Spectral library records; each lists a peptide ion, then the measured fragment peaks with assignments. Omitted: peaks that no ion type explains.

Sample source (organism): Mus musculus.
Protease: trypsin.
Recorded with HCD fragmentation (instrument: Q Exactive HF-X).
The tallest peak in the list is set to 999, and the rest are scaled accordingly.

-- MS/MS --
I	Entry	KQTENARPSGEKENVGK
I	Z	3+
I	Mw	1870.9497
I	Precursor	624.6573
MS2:
129.103 (999) [y1-18]
130.087 (75) [y1-17]
147.113 (100) [y1]
186.124 (77) [y2-18]
204.135 (237) [y2]
239.151 (129) [b2-18]
240.134 (210) [b2-17]
257.161 (68) [b2]
303.203 (70) [y3]
358.212 (14) [b3]
414.720 (40) [b7^2]
417.246 (62) [y4]
757.887 (93) [y14^2]
785.383 (66) [b14^2]
799.401 (68) [y15-18^2]
799.898 (125) [y15-17^2]
808.408 (635) [y15^2]
863.927 (271) [y16-17^2]
872.437 (455) [y16^2]
1044.536 (47) [y10]
1198.579 (16) [b11]
1199.573 (19) [b11 isotope]
Match confidence: confident